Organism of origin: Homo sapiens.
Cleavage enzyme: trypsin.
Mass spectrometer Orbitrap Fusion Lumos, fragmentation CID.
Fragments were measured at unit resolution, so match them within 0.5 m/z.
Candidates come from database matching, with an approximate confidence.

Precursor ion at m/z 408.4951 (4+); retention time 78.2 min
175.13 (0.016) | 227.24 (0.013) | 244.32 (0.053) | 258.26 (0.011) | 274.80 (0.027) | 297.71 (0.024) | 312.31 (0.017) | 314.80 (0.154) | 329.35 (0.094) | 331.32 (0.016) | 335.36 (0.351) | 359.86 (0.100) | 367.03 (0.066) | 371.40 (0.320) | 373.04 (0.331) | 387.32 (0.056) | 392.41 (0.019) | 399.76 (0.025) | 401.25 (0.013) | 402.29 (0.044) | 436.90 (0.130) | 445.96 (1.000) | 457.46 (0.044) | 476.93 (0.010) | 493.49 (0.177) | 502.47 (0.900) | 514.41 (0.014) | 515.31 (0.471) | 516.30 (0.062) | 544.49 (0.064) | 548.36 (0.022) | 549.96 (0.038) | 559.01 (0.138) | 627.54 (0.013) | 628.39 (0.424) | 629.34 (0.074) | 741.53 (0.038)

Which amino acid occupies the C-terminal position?
Arginine, i.e. R.

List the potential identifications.
[TMT6plex]-DGILLATGLHVHR (near certain, 99%)

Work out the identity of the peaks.
274.80 y4^2, 297.71 y8^3, 314.80 b4^2, 329.35 y9-H2O^3, 335.36 y9^3, 359.86 y6^2, 371.40 b5^2, 373.04 y10^3, 402.29 b2, 436.90 y8-H2O^2, 445.96 y8^2, 457.46 b7^2, 493.49 y9-H2O^2, 502.47 y9^2, 515.31 b3, 516.30 b3 M+1, 548.36 y4, 549.96 y10-H2O^2, 559.01 y10^2, 628.39 b4, 629.34 b4 M+1, 741.53 b5

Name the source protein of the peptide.
Retinoic acid receptor RXR-beta (RXRB, P28702), residues 393 to 405 (other genes whose proteins hold it: 2).

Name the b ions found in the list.
b2, b3, b4, b5 and b7.

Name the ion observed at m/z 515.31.
m/z 515.31 represents b3, namely the first 3 residues (DGI), charge 1+.

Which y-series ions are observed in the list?
y4, y6, y8, y9 and y10.